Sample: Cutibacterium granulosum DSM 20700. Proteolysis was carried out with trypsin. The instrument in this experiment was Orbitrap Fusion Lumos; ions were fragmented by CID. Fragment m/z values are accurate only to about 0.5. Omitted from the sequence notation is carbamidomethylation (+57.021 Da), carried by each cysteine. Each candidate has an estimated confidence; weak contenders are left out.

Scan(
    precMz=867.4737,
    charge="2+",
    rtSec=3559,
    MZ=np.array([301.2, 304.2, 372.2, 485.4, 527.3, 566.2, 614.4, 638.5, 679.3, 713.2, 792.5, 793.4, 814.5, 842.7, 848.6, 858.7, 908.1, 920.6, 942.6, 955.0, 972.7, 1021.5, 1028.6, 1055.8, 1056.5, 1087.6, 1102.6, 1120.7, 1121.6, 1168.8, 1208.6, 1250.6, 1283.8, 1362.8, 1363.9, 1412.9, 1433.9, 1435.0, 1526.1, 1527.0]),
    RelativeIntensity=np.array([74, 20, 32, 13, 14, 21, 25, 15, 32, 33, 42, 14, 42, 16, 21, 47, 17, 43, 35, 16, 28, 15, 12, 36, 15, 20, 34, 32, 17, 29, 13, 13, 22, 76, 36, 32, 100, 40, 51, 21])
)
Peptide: HAIEDLIQTVEIAPGK
Match confidence: firm, 99%
Molecular formula: C77H128N20O25
Precursor mass error: -1.8 ppm
Stretches of unproven order: H1-A2, P14-K16
Annotated peaks:
1433.9: b(13)
1362.8: b(12)
301.2: y(3)
1526.1: y(14)
858.7: parent-18^2
920.6: b(8)
792.5: b(7)
814.5: y(8)
1435.0: b(13) 13C
1055.8: y(10)
1363.9: b(12) 13C
942.6: y(9)
1102.6: b(10)-18
713.2: y(7)
372.2: y(4)
1412.9: y(13)
679.3: b(6)
1120.7: b(10)
1168.8: y(11)
614.4: y(6)
1283.8: y(12)
566.2: b(5)
1527.0: y(14) 13C
304.2: b(3)-18
1121.6: b(10) 13C
1021.5: b(9)
793.4: b(7) 13C
485.4: y(5)